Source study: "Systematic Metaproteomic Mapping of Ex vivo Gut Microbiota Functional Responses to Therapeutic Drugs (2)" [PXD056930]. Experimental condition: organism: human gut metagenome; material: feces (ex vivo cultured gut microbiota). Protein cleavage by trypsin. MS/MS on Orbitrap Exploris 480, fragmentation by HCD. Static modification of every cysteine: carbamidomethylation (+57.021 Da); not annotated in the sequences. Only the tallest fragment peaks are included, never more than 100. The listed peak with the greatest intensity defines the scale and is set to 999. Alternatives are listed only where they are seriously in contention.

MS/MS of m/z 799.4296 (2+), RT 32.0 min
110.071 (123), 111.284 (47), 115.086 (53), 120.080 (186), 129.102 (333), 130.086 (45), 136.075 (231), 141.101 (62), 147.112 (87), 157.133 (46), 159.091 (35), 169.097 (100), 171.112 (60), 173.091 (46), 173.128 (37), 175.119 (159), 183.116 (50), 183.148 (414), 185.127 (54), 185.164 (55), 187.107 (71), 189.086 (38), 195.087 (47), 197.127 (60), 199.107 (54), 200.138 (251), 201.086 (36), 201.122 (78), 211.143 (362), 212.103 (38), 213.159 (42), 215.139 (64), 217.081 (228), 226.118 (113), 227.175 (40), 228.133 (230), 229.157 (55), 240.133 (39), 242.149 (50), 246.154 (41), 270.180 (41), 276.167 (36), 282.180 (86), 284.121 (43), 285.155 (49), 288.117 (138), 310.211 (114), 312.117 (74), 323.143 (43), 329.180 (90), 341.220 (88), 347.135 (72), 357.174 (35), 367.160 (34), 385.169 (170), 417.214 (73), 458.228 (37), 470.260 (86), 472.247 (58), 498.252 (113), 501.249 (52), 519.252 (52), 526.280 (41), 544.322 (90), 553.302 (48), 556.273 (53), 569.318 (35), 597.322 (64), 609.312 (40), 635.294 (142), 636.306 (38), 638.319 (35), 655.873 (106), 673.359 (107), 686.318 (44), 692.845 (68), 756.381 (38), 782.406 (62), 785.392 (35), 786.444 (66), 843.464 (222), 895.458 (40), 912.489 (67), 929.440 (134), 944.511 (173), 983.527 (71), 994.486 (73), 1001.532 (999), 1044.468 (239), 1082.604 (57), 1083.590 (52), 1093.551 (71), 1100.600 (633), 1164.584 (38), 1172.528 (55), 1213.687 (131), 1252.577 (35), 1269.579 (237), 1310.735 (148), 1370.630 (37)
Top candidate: TDAPIVGTGIEAQVAR (very high, 99%)
Chemical formula: C68H116N20O24; Calculated monoisotopic mass: 1596.8471 Da; Mass error: -1.6 ppm; Intensity explained: 41%; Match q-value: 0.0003; Observed mass: 1596.845 Da; Order taken from the database: T1-D2, A12-V14
Ions assigned: {"175.119": "y1", "189.086": "a2", "217.081": "b2", "246.154": "y2", "270.180": "internal-IVG", "282.180": "internal-API", "284.121": "internal-DAP", "288.117": "b3", "310.211": "internal-PIV", "329.180": "internal-GTGI", "357.174": "a4", "367.160": "b4-H2O", "385.169": "b4", "470.260": "a5", "498.252": "b5", "544.322": "y5", "597.322": "b6", "655.873": "y13²⁺", "673.359": "y6", "786.444": "y7", "843.464": "y8", "944.511": "y9", "983.527": "y10-H2O", "1001.532": "y10", "1100.600": "y11", "1213.687": "y12", "1310.735": "y13"}